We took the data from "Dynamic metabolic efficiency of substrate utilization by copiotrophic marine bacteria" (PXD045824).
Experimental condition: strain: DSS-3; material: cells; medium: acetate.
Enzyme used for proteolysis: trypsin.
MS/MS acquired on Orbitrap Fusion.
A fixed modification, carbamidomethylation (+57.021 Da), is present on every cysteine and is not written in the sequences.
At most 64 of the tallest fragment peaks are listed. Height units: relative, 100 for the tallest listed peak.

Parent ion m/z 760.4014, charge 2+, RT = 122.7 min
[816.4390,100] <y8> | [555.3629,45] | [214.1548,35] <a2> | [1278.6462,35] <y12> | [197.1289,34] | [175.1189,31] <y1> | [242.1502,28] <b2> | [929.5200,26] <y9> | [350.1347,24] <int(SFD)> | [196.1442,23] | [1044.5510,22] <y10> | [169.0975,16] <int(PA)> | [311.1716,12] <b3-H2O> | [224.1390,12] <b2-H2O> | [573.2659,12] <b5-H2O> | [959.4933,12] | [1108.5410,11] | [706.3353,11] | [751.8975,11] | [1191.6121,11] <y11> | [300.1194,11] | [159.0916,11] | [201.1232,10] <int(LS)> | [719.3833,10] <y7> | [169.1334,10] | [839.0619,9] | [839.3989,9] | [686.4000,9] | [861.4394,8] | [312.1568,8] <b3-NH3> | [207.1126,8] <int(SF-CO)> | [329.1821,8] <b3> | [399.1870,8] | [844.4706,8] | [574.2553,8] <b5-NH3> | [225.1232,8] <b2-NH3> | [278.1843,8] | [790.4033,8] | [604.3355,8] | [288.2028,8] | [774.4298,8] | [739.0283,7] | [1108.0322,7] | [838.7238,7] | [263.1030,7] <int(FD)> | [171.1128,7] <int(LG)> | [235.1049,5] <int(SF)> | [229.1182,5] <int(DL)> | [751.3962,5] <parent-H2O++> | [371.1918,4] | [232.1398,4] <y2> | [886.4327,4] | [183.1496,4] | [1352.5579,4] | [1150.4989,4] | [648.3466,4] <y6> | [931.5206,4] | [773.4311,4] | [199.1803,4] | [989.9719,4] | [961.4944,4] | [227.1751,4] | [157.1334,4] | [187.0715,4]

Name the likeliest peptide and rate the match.
  QLSFDLPAMTALGR, probability 99%

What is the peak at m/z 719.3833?
m/z 719.3833 = y7; the last 7 residues (AMTALGR), charge 1+.

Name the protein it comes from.
Chromosomal replication initiator protein DnaA domain-containing protein (SPO1118, Q5LUD6, Ruegeria pomeroyi), residues 4 to 17.

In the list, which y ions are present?
y1, y2, y6, y7, y8, y9, y10, y11 and y12.

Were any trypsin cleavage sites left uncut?
None were missed.